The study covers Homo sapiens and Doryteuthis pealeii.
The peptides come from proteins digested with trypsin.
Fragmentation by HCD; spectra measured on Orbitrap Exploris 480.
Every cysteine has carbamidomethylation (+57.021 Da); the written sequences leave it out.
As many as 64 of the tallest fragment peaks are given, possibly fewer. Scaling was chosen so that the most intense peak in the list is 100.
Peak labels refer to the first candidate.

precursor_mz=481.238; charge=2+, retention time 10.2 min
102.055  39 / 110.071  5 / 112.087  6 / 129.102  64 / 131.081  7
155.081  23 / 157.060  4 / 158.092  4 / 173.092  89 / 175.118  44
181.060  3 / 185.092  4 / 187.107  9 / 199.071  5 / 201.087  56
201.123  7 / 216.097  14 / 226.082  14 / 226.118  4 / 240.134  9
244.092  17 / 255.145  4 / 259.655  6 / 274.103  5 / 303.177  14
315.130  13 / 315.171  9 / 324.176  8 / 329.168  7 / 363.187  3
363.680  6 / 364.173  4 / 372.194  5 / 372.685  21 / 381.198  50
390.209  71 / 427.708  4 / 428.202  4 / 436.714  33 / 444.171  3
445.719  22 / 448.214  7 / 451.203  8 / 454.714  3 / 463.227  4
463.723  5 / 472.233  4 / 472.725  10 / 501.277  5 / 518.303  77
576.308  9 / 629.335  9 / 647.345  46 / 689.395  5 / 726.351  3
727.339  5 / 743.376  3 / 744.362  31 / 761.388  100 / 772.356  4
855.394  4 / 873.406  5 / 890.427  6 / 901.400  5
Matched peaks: 175.118 y1 +R; 303.177 y2 +Q; 390.209 y3 +S; 518.303 y4 +K; 259.655 y4²⁺; 647.345 y5 +E; 324.176 y5²⁺; 761.388 y6 +N; 381.198 y6²⁺; 890.427 y7 +E; 445.719 y7²⁺; 201.087 b2 +AE; 315.130 b3 +N; 444.171 b4 +E; 158.092 y1-NH3; 501.277 y4-NH3; 629.335 y5-H2O; 315.171 y5-H2O²⁺; 743.376 y6-H2O; 744.362 y6-NH3; 372.685 y6-NH3²⁺; 873.406 y7-NH3; 436.714 y7-H2O²⁺; 173.092 a2; 472.233 precursor-H2O²⁺; 472.725 precursor-NH3²⁺; 216.097 int. SQ; 226.082 int. EN-H2O; 244.092 int. EN; 102.055 Imm-E; 112.087 Imm-R-NH3
Sequences that fit:
#1 AENEKSQR [very strong]
Chemical formula: C37H64N14O16
Calculated monoisotopic mass: 960.4625 Da
Intensity explained: 77%
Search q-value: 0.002
Cleavage: one end was not made by the enzyme
Order not fixed by the main ion series: none